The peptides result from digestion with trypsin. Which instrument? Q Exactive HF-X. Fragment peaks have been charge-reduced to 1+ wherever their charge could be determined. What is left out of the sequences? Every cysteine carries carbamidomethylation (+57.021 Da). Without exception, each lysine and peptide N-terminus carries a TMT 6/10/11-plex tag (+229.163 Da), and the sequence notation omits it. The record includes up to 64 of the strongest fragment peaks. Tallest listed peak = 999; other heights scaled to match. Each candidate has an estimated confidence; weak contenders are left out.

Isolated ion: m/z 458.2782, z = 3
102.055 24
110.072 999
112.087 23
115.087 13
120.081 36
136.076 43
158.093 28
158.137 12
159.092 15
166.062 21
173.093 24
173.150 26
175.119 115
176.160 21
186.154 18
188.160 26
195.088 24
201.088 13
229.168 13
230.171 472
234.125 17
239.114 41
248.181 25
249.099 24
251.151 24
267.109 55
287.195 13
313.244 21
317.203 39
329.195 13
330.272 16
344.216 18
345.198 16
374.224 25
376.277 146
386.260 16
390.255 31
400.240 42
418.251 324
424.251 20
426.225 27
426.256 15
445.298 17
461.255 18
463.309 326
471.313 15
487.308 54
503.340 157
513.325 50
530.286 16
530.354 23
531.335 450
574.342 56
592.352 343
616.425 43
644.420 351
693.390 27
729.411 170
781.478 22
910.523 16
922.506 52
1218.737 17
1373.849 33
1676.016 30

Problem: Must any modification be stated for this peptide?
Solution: None to report.

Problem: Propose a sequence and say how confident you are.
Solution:
1. STILHESK	very high, 99%

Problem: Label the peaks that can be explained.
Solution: 102.055 = E immonium; 110.072 = H immonium; 230.171 = intact tag; 239.114 = int. HE-CO; 249.099 = int. HE-H2O; 251.151 = int. LH; 267.109 = int. HE; 317.203 = b1; 376.277 = y1; 390.255 = a2; 400.240 = b2-H2O; 418.251 = b2; 445.298 = y2-H2O; 463.309 = y2; 503.340 = a3; 513.325 = b3-H2O; 531.335 = b3; 574.342 = y3-H2O; 592.352 = y3; 616.425 = a4; 644.420 = b4; 729.411 = y4; 781.478 = b5; 910.523 = b6

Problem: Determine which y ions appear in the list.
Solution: y1, y2, y3 and y4.